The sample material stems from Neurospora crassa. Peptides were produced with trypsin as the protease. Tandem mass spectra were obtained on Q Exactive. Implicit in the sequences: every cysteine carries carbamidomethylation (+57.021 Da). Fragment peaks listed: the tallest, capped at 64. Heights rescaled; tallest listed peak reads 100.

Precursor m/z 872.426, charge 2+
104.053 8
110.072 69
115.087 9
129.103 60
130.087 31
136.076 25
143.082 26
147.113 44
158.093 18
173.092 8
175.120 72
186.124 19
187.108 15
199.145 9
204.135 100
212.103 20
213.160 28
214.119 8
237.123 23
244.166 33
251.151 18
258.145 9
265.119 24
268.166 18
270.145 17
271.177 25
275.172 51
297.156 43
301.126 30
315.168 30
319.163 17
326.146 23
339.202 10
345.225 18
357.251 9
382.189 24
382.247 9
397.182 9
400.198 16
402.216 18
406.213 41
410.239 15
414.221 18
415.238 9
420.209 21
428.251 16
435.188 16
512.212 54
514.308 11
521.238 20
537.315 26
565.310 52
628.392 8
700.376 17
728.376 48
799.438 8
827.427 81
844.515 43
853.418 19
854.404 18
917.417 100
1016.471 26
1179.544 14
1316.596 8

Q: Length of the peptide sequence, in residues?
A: 17 residues.

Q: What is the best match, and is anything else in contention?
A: {"AAATLHYVPNNADMAGK": "99%"}

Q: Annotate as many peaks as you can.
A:
y(9)	917.417
y(2)	204.135
Imm-H	110.072
y(1)-H2O	129.103
internal PNNAD	512.212
b(6)	565.310
y(3)	275.172
b(7)	728.376
y(1)	147.113
b(4)-H2O	297.156
y(4)	406.213
y(1)-NH3	130.087
b(4)	315.168
a(6)	537.315
b(2)	143.082
y(10)	1016.471
Imm-Y	136.076
internal PNN	326.146
y(5)	521.238
internal PN	212.103
a(3)	186.124
b(8)++	414.221
internal LH	251.151
a(7)	700.376
internal HYV	400.198
b(5)	428.251
b(5)-H2O	410.239
y(2)-NH3	187.108
y(11)	1179.544
internal PNNA	397.182
y(3)-NH3	258.145
a(2)	115.087
b(3)	214.119
y(12)	1316.596
Imm-M	104.053
internal AT	173.092